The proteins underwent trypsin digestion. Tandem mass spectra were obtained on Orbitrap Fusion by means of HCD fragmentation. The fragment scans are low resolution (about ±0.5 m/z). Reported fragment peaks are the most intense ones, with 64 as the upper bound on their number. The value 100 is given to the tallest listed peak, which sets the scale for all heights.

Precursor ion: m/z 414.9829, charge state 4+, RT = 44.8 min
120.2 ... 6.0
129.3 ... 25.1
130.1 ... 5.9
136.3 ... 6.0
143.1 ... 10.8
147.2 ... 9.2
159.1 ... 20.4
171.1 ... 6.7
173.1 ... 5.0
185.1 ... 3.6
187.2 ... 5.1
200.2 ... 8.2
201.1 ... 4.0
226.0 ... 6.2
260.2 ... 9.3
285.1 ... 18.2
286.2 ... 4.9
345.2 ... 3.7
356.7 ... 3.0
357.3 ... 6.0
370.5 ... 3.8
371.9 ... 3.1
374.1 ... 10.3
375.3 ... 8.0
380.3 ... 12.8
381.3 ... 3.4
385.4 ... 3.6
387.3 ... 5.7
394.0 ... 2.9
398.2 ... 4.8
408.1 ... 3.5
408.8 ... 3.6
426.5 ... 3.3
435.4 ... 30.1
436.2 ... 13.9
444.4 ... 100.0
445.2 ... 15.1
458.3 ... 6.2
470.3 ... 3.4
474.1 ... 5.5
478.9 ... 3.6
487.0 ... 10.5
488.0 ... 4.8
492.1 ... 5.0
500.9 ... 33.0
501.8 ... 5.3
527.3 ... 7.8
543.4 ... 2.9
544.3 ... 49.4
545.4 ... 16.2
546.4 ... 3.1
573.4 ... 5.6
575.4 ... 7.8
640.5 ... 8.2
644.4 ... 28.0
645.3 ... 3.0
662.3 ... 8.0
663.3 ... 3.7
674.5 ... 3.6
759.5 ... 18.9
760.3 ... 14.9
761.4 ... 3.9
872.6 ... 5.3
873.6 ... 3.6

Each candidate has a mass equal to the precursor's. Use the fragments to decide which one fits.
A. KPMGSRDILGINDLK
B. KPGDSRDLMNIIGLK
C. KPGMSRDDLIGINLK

C fits best. Matches (b and y ions) = 6 for A, 9 for B and 11 for C.

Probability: 0.99
Peaks accounted for: y1 (147.2), b2 (226.0), y2 (260.2), y3 (374.1), b8-H2O++ (435.4), b8++ (444.4), y9++ or b9++ (500.9), y5 (544.3), y5 isotope (545.4), y6-NH3 or b6-NH3 (640.5)